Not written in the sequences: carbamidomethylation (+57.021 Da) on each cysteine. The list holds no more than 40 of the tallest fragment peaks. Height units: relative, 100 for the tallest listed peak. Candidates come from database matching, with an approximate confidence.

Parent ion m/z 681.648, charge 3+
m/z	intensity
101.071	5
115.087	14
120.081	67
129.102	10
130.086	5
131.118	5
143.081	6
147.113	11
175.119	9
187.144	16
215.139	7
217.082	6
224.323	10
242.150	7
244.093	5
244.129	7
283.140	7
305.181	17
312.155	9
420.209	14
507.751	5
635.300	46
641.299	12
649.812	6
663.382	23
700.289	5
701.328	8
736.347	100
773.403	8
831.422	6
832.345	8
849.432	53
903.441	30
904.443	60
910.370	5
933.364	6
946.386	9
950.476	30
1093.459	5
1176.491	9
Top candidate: AATGGGSSEGGNFTITSQDGTK [0.99]
Mods: none | Formula: C82H131N25O36 | Monoisotopic mass: 2041.9189 Da | Bond coverage: 11 of 21 | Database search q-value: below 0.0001 | Neutral mass: 2041.922 Da
Ion assignments: y1 = 147.11 | y3 = 305.18 | y4 = 420.21 | y6 = 635.30 | y7 = 736.35 | y8 = 849.43 | y9 = 950.48 | b2 = 143.08 | b3 = 244.13 | b11 = 832.35 | b12 = 946.39 | b13 = 1093.46 | y1-18 = 129.10 | y1-17 = 130.09 | y8-18 = 831.42 | b4-18 = 283.14 | b9-18 = 700.29 | b14-18 = 1176.49 | a2 = 115.09 | int. TI-28 = 187.14 | int. TI = 215.14 | int. SE = 217.08 | int. QD = 244.09 | immonium Q = 101.07 | immonium F = 120.08

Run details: The sample: organism: Arabidopsis thaliana; strain: Col-0; material: purified chloroplasts from rosette leaves; time: about 9 weeks after sowing; medium: potting mix, short day (10 h light); extract: PreOmics iST lysis, S-trap tryptic digest. Digestion: trypsin. Run on Q Exactive HF, fragmented with HCD.